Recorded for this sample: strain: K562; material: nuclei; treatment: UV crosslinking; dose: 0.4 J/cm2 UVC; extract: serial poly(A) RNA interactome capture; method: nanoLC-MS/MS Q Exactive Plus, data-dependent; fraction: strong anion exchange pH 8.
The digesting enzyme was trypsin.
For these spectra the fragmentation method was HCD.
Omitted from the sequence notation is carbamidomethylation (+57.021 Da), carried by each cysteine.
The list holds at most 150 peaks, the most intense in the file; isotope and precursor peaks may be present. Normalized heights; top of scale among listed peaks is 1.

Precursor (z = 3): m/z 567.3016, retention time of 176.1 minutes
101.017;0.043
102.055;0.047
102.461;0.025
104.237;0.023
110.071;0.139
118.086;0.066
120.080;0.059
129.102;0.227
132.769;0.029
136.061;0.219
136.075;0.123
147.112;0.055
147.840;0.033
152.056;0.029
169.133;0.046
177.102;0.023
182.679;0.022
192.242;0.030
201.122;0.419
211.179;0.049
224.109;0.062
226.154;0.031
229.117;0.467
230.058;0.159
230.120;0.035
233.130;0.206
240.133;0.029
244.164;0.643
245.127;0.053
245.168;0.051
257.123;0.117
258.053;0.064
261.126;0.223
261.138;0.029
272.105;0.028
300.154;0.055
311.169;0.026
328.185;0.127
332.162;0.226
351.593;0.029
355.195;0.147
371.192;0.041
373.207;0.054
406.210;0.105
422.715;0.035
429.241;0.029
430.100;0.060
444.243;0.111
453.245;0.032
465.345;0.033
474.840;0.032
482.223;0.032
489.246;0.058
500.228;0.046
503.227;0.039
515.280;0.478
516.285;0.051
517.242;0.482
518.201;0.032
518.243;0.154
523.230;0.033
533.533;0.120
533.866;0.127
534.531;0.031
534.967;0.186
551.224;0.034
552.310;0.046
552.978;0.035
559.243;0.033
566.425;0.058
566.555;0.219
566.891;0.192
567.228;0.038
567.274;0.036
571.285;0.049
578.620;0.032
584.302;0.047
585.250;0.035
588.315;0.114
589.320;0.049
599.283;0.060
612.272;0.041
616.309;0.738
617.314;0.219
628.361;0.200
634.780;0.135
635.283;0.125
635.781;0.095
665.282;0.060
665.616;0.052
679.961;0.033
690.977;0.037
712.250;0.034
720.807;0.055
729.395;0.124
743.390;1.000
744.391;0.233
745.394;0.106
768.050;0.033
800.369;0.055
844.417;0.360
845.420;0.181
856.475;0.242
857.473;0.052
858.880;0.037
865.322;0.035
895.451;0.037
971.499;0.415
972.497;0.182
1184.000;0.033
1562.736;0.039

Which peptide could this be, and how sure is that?
MIASQVVDIN[Deamidated]LAAEPK
Probability correct: 99%

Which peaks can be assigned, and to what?
102.055 = E immonium, 129.102 = y1-H2O, 147.112 = y1, 226.154 = y2-H2O, 244.164 = y2, 245.168 = y2 isotope, 300.154 = internal N[Deamidated]LA, 328.185 = internal VDI, 355.195 = y3-H2O, 371.192 = internal N[Deamidated]LAA, 373.207 = y3, 444.243 = y4, 515.280 = y5, 516.285 = y5 isotope, 628.361 = y6, 729.395 = b7, 743.390 = y7, 744.391 = y7 isotope, 745.394 = y7 2nd isotope, 844.417 = b8, 845.420 = b8 isotope, 856.475 = y8, 857.473 = y8 isotope, 971.499 = y9, 972.497 = y9 isotope

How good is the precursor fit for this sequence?
theoretical_mz=567.3027; error=-1.9 ppm.

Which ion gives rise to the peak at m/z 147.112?
Identity of m/z 147.112: y1 - the last residue (K), charge 1+.